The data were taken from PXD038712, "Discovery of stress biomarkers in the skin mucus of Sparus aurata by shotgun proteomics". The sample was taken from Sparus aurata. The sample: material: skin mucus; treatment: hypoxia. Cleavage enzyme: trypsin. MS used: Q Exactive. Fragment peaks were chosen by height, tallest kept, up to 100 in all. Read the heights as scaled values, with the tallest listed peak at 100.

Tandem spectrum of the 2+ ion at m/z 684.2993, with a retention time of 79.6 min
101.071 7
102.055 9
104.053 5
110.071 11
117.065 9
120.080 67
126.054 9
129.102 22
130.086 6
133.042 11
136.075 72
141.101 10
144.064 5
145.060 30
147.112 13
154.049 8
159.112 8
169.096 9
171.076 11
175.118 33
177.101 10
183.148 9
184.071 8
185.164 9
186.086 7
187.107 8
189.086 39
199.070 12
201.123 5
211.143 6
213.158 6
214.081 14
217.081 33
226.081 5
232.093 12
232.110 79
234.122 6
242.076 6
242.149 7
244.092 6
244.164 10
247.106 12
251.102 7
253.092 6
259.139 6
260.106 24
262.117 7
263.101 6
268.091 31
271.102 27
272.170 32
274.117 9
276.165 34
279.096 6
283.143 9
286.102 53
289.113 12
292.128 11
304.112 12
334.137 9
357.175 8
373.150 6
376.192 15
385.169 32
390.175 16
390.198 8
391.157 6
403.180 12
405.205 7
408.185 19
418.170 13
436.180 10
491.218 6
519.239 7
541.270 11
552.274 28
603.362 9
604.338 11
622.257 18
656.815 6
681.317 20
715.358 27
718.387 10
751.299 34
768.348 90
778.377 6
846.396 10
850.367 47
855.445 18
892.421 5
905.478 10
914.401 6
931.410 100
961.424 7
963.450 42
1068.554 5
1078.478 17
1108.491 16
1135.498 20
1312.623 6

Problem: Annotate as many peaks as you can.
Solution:
147.112  y1
390.198  y3
519.239  y4
715.358  y6
846.396  y7
961.424  y8
1108.491  y9
260.106  b2
129.102  y1-H2O
130.086  y1-NH3
133.042  a1
232.110  a2
102.055  E immonium
104.053  M immonium
120.080  F immonium

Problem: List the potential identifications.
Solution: {"C(cam)VFDMPVENEK": "95%"}
Looks chimeric with: SGSGFYSEFETR (2+), giving b2 145.060, y1 175.118, b3 232.093, y2 276.165, b4 289.113, y3 405.205, b5 436.180, y4 552.274, y5 681.317, y6 768.348, y7 931.410, y8 1078.478, y9 1135.498